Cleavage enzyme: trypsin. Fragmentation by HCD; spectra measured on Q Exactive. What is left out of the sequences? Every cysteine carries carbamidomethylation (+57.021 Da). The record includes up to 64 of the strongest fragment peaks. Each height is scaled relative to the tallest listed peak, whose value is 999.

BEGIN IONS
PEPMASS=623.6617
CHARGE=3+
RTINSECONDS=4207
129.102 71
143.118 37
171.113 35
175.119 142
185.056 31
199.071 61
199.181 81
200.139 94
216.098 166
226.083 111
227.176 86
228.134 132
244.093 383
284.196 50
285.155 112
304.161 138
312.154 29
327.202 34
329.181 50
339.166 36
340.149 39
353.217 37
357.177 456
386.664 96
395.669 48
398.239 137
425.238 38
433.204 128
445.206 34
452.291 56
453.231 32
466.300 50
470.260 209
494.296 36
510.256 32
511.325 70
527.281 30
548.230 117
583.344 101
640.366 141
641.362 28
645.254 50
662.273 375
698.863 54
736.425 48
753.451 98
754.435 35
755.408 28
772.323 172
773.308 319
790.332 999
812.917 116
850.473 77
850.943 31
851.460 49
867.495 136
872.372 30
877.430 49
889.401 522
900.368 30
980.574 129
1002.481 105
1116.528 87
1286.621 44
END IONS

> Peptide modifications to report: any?
No, nothing to report.

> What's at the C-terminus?
Arginine, symbol R.

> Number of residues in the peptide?
16 residues long.

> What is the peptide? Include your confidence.
NELLLGLNLVQNDEER
Estimated probability: 99%

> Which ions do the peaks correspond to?
- internal LG-CO, 143.12
- internal LG, 171.11
- y1, 175.12
- internal LL-CO, 199.18
- internal LN-CO, 200.14
- a2, 216.10
- b2-H2O, 226.08
- internal LL, 227.18
- internal LN, 228.13
- b2, 244.09
- internal LLG, 284.20
- internal GLN, 285.16
- y2, 304.16
- internal NLV, 327.20
- a3, 329.18
- b3-H2O, 339.17
- b3-NH3, 340.15
- b3, 357.18
- y6-H2O 2+, 386.66
- y6 2+, 395.67
- internal LGLN, 398.24
- y3, 433.20
- y7 2+, 445.21
- b4-NH3, 453.23
- b4, 470.26
- y4, 548.23
- b5, 583.34
- b6, 640.37
- y5, 662.27
- b7-NH3, 736.43
- b7, 753.45
- y6-H2O, 772.32
- y6-NH3, 773.31
- y6, 790.33
- b8-NH3, 850.47
- b8, 867.50
- y7-NH3, 872.37
- y7, 889.40
- b9, 980.57
- y8, 1002.48
- y9, 1116.53
- y11, 1286.62

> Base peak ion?
The ion y6 accounts for m/z 790.332: the last 6 residues (QNDEER), charge 1+.

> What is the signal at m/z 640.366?
Peak at m/z 640.366, assigned b6: the first 6 residues (NELLLG), charge 1+.

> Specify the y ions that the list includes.
y1, y2, y3, y4, y5, y6, y7, y8, y9 and y11.

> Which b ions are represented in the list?
b2, b3, b4, b5, b6, b7, b8 and b9.